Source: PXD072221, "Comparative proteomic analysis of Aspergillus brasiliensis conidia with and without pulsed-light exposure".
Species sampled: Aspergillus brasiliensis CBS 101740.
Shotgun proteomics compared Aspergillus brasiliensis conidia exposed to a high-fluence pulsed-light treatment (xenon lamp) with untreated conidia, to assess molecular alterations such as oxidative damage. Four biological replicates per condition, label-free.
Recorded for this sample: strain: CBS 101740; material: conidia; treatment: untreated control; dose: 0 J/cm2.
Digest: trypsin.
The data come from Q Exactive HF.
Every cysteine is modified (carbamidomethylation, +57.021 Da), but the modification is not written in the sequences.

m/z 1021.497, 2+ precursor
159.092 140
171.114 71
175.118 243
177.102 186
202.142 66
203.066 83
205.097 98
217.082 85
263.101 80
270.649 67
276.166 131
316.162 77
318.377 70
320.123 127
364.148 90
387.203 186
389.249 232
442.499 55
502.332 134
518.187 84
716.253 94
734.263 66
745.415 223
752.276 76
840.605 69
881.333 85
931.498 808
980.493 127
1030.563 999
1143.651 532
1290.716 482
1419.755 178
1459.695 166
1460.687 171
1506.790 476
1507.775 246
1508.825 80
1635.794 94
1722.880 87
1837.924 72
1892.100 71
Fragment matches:
175.118: y1
276.166: y2
389.249: y3
502.332: y4
745.415: y6
931.498: y7
1030.563: y8
1143.651: y9
1290.716: y10
1419.755: y11
1506.790: y12
1722.880: y14
205.097: b2
320.123: b3
752.276: b7
518.187: b5-H2O
734.263: b7-H2O
881.333: b8-H2O
177.102: a2
203.066: int. DS
217.082: int. SE
263.101: int. FD
364.148: int. SEF
159.092: W immonium
Rank 1: GFDSESEFIVWNEILTR (0.99)
Mods: none
Intensity explained: 76%
Cleavages seen: 13 of 16
Protein: Aminopeptidase (ASPBRDRAFT_55767, A0A1L9UHS6)
Position in protein: 602-618
Order taken from the database: G1-F2, S4-E5, N12-E13